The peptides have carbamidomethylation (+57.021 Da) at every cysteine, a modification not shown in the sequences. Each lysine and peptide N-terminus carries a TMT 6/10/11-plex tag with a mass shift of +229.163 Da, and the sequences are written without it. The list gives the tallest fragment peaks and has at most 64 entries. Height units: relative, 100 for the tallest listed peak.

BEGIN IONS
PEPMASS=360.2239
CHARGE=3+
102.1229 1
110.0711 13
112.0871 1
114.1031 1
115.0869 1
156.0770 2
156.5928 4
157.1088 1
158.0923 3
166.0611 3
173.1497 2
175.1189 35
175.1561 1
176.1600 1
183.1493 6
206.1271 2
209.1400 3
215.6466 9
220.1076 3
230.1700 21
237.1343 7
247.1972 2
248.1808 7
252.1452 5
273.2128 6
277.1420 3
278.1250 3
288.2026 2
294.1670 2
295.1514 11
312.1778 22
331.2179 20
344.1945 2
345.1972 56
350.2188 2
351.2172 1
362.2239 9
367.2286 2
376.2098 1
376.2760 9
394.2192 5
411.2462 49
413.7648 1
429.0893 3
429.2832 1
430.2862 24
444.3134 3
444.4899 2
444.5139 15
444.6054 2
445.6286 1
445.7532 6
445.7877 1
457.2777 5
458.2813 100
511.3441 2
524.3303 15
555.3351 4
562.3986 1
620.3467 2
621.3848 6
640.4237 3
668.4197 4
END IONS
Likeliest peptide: DIPIVHR - confident
Mods: only the fixed ones
Theoretical neutral mass: 1077.6498 Da
Error: +0.1 ppm
Intensity explained: 73%
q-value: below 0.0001
Observed mass: 1077.650 Da
Order not fixed by the main ion series: none
Annotated peaks:
* 110.0711 = imm H
* 112.0871 = imm R-17
* 156.5928 = y2(2+)
* 157.1088 = y1-18
* 158.0923 = y1-17
* 175.1189 = y1
* 206.1271 = y3(2+)
* 209.1400 = int. VH-28
* 230.1700 = cleaved tag
* 237.1343 = int. VH
* 294.1670 = y2-18
* 295.1514 = y2-17
* 312.1778 = y2
* 345.1972 = b1
* 350.2188 = int. IVH
* 394.2192 = y3-17
* 411.2462 = y3
* 430.2862 = a2
* 458.2813 = b2
* 524.3303 = y4
* 555.3351 = b3
* 621.3848 = y5
* 640.4237 = a4
* 668.4197 = b4

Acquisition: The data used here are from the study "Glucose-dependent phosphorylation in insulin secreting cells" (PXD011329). The sample was prepared from Rattus norvegicus. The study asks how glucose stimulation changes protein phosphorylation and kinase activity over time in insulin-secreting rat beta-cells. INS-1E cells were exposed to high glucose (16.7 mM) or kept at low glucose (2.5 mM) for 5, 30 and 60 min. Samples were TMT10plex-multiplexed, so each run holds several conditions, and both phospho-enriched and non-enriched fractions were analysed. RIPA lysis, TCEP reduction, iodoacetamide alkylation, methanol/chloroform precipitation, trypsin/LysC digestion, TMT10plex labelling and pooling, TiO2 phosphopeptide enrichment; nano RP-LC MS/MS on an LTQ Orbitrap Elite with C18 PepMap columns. Experimental condition: strain: INS-1E; material: cell lysate; medium: Krebs-Ringer bicarbonate HEPES buffer; multiplexed conditions: high glucose 16.7 mM and low glucose 2.5 mM at 5, 30 and 60 min. Proteins were proteolysed with trypsin. The instrument in this experiment was LTQ Orbitrap Elite.